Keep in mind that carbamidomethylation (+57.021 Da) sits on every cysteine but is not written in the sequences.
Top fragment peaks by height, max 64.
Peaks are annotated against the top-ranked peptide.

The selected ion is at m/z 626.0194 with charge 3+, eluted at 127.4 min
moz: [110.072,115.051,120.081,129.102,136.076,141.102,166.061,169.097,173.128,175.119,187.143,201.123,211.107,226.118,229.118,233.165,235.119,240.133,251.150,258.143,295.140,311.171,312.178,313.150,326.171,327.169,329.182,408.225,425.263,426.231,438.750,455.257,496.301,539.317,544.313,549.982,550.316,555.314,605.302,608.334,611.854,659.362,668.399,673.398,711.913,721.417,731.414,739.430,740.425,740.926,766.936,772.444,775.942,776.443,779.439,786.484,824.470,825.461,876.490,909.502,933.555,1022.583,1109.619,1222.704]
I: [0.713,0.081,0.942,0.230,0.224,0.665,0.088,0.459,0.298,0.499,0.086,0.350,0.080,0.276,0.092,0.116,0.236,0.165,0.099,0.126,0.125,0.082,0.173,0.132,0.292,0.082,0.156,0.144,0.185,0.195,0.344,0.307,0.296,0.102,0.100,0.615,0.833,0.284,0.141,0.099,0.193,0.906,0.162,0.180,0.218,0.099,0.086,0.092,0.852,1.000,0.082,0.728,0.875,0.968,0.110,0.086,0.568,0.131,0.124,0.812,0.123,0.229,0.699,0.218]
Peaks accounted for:
| m/z | ion |
|---|---|
| 175.119 | y1 |
| 312.178 | y2 |
| 425.263 | y3 |
| 496.301 | y4 |
| 659.362 | y5 |
| 772.444 | y6 |
| 909.502 | y7 |
| 455.257 | y7++ |
| 1022.583 | y8 |
| 1109.619 | y9 |
| 555.314 | y9++ |
| 1222.704 | y10 |
| 611.854 | y10++ |
| 668.399 | y11++ |
| 711.913 | y12++ |
| 740.425 | y13++ |
| 775.942 | y14++ |
| 824.470 | y15++ |
| 549.982 | y15+++ |
| 229.118 | b2 |
| 326.171 | b3 |
| 731.414 | y13-H2O++ |
| 766.936 | y14-H2O++ |
| 211.107 | b2-H2O |
| 201.123 | a2 |
| 141.102 | internal PA-CO |
| 169.097 | internal PA |
| 226.118 | internal PAG |
| 240.133 | internal GSL-H2O |
| 251.150 | internal LH |
| 258.143 | internal GSL |
| 313.150 | internal PAGS |
| 329.182 | internal AGSL |
| 426.231 | internal PAGSL |
| 539.317 | internal PAGSLI |
| 110.072 | H immonium |
| 136.076 | Y immonium |
| 550.316 | y15+++ iso1 |
| 740.926 | y13++ iso1 |
| 776.443 | y14++ iso1 |
Best hit: [Formyl]-SLPAGSLISLHIYALHR
Estimated confidence: probable, 85%
Modifications: formylation on the N-terminus | Chemical formula: C86H138N24O23 | Precursor mass error: -0.2 ppm | Intensity explained: 79% | Backbone bonds with an ion: 15 of 16 | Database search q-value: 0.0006 | From protein: Cytochrome P450 4B1 (Cyp4b1, Q64462) | Species: Mus musculus | Observed mass: 1875.036 Da

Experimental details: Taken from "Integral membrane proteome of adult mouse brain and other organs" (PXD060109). The sample was obtained from Mus musculus. Experimental condition: genotype: wild type; material: lung; extract: integral membrane fraction (carbonate-extracted); time: adult. Proteolysis was carried out with trypsin.